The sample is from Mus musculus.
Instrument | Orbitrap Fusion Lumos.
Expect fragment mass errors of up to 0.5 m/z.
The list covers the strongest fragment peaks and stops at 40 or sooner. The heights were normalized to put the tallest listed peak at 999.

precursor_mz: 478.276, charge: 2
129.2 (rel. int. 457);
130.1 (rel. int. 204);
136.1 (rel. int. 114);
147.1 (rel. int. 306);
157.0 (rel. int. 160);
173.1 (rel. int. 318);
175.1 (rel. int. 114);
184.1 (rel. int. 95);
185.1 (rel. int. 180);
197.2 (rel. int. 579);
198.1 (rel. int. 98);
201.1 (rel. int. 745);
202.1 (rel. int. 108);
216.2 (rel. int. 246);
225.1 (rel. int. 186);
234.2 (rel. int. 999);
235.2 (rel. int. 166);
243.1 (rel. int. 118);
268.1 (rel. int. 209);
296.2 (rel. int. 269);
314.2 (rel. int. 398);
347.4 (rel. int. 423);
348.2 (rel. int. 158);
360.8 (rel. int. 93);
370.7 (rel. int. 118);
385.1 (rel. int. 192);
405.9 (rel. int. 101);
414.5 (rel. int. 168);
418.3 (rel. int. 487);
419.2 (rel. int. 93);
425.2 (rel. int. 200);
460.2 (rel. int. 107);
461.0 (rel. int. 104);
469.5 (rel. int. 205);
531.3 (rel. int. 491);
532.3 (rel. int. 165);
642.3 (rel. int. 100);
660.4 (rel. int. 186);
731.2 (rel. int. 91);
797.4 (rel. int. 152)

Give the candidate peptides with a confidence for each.
[-17.0265]-QLAELAISK, probability 99%

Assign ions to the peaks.
147.1 = y1 | 234.2 = y2 | 347.4 = y3 | 418.3 = y4 | 531.3 = y5 | 660.4 = y6 | 225.1 = b2 | 296.2 = b3 | 425.2 = b4 | 129.2 = y1-H2O | 197.2 = a2 | 268.1 = a3 | 469.5 = precursor-H2O++ | 419.2 = y4 isotope | 532.3 = y5 isotope

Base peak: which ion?
For m/z 234.2, the assignment is y2: the last 2 residues (SK), charge 1+.

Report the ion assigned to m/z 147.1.
The annotation at m/z 147.1 is y1, which stands for the last residue (K), charge 1+.

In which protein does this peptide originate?
Coatomer subunit beta' (Copb2, O55029), residues 672 to 680.

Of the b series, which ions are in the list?
b2, b3 and b4.